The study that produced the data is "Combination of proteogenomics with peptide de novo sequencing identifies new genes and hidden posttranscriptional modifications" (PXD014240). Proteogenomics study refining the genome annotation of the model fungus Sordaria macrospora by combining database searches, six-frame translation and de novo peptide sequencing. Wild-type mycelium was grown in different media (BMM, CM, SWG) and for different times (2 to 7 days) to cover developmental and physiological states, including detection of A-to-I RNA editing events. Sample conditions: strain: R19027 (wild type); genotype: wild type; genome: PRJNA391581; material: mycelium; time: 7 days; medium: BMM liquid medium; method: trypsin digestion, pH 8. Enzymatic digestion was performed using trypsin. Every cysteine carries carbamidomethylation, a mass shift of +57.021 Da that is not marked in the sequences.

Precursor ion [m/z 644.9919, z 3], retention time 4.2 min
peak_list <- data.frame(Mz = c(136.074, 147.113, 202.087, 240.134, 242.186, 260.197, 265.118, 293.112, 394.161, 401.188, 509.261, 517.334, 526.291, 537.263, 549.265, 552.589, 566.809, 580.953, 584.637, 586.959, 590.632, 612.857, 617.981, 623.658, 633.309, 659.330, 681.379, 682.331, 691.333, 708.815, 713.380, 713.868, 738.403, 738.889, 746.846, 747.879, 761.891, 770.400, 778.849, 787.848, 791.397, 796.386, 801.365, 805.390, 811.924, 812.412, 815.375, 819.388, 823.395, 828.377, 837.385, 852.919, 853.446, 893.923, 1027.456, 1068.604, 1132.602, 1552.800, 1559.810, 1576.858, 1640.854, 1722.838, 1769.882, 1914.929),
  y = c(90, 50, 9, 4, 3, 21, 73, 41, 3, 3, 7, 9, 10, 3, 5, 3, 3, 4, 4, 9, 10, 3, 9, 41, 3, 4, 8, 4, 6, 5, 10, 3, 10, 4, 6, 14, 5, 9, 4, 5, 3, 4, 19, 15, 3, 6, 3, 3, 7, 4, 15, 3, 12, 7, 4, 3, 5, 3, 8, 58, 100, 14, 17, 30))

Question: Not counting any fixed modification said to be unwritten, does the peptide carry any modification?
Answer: Modified: yes (oxidation on M9).

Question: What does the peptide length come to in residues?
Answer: It contains 16 residues.

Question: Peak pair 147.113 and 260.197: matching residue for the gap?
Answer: Observed 113.084, residue mass 113.084, matched to leucine or isoleucine (L/I).

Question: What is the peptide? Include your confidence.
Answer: YETNHRPEM(ox)NKGTVIK
Probability: 99%

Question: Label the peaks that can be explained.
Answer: 1640.85 [y14], 136.07 [immonium Y], 265.12 [a2], 1576.86 [y14-CH4SO], 147.11 [y1], 623.66 [parent-CH4SO+++], 293.11 [b2], 260.20 [y2], 801.37 [b6], 1769.88 [y15], 837.39 [b14++], 738.40 [y13-CH4SO++], 713.38 [y12++], 590.63 [y15+++], 770.40 [y13++], 517.33 [y5], 893.92 [b15++], 509.26 [internal TNHR], 812.41 [y14-NH3++], 708.82 [b11++], 761.89 [y13-NH3++], 1132.60 [y10], 787.85 [b13++], 828.38 [b14-H2O++], 1027.46 [b8], 778.85 [b13-H2O++], 566.81 [y10++], 401.19 [b6++], 242.19 [y2-H2O], 1068.60 [y10-CH4SO], 811.92 [y14-H2O++], 394.16 [b3]